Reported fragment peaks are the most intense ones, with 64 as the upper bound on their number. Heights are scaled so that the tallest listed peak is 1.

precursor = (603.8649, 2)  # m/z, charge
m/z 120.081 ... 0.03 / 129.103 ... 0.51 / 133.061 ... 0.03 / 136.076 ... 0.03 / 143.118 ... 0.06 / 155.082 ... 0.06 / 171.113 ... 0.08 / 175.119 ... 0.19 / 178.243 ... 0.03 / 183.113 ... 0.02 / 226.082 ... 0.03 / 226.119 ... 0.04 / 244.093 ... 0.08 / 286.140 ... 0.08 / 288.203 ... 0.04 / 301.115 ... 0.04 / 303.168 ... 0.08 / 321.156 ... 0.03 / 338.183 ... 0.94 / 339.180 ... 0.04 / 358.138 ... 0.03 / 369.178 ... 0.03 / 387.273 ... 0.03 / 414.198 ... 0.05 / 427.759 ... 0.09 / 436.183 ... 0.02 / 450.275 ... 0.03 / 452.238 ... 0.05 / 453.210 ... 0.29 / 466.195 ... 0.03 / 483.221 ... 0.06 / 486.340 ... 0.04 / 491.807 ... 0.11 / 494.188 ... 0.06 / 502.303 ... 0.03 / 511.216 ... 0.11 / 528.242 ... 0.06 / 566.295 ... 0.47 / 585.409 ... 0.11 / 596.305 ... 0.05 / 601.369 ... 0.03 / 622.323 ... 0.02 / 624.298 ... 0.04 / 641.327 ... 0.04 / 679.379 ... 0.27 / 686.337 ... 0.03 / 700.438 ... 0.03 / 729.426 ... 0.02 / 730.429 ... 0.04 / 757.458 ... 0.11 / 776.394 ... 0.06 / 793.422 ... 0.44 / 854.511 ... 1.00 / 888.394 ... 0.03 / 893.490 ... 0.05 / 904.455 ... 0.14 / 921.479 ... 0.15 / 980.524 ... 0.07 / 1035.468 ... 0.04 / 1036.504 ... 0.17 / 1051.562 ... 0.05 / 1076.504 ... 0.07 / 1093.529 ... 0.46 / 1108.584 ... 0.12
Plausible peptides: {"(-17.03)-QIKPGDVVVIR": 0.99}
Chemical formula: C55H95N15O15 | Mass error: +1.7 ppm | Share of listed intensity explained: 24% | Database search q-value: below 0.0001 | Measured neutral mass: 1205.715 Da
Explained peaks: 175.119 = y1 | 288.203 = y2 | 369.178 = int PGDV | 387.273 = y3 | 427.759 = y8^2+ | 450.275 = b4 | 486.340 = y4 | 491.807 = y9^2+ | 585.409 = y5 | 622.323 = b6 | 700.438 = y6 | 757.458 = y7 | 854.511 = y8
Probable second peptide in the scan: LGDQNLLDYR, charge 2, m/z 603.81; its peaks: 171.113 = b2 | 286.140 = b3 | 338.183 = y2 | 414.198 = b4 | 453.210 = y3 | 528.242 = b5 | 566.295 = y4 | 641.327 = b6 | 679.379 = y5 | 793.422 = y6 | 921.479 = y7 | 1036.504 = y8 | 1093.529 = y9

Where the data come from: In terms of species, the sample is from Moorella thermoacetica ATCC 39073. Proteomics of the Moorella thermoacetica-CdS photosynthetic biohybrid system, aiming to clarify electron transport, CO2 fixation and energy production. Sample details: strain: ATCC 39073. Protease used: trypsin. Instrument used: Orbitrap Fusion Lumos. Fragmentation used: HCD.